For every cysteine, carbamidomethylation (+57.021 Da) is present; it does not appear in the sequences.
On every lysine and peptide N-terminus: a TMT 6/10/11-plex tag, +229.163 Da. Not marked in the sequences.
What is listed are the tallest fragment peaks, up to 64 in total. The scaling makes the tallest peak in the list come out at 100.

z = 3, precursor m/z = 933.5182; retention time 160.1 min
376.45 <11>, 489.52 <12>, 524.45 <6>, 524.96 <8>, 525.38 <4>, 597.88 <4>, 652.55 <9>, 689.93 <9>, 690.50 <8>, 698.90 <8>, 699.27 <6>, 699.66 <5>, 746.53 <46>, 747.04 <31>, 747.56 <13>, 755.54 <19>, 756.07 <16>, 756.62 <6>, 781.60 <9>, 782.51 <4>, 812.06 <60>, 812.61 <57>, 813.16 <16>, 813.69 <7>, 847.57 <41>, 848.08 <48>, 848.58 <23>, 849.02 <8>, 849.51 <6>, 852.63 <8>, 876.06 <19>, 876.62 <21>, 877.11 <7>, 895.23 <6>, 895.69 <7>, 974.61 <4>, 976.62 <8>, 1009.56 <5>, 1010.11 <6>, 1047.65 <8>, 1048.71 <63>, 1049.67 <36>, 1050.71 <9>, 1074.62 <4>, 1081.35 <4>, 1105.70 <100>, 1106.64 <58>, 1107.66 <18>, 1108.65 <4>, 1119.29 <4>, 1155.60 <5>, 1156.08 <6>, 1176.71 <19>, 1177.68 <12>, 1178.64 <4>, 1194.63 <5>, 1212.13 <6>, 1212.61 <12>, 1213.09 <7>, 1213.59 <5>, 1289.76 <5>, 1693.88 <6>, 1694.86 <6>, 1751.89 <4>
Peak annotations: 376.45 (y1); 652.55 (y3); 781.60 (y4); 852.63 (y5); 1048.71 (y7); 1105.70 (y8); 1176.71 (y9); 1289.76 (y10); 1751.89 (y14); 976.62 (b7); 1047.65 (b8); 1194.63 (b9); 698.90 (b11²⁺); 755.54 (b12²⁺); 812.06 (b13²⁺); 1693.88 (b14); 847.57 (b14²⁺); 876.06 (b15²⁺); 1009.56 (b18²⁺); 1212.61 (b21²⁺); 689.93 (b11-H2O²⁺); 746.53 (b12-H2O²⁺); 489.52 (y2 or b3); 782.51 (y4 13C); 1049.67 (y7 13C); 1106.64 (y8 13C); 1177.68 (y9 13C); 1694.86 (b14 13C)
First choice: GTTPYVQAFDSLLAGPVAEYLK, 99%
Calculated mass: 2797.5308 Da; Matched intensity: 60%; Backbone bonds with an ion: 12 of 21; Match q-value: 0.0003; Neutral mass: 2797.533 Da; Order not fixed by the main ion series: G1-Q7, D10-S11, P16-V17, Y20-L21

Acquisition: Organisms in this study: Homo sapiens and Bos taurus. Conditions of this sample: material: eye lens; extract: tryptic peptides, high-pH reversed-phase fraction; fraction: 4. For digestion, trypsin was used. Spectra were recorded on Orbitrap Fusion Lumos using CID fragmentation. The fragment scans are low resolution (about ±0.5 m/z).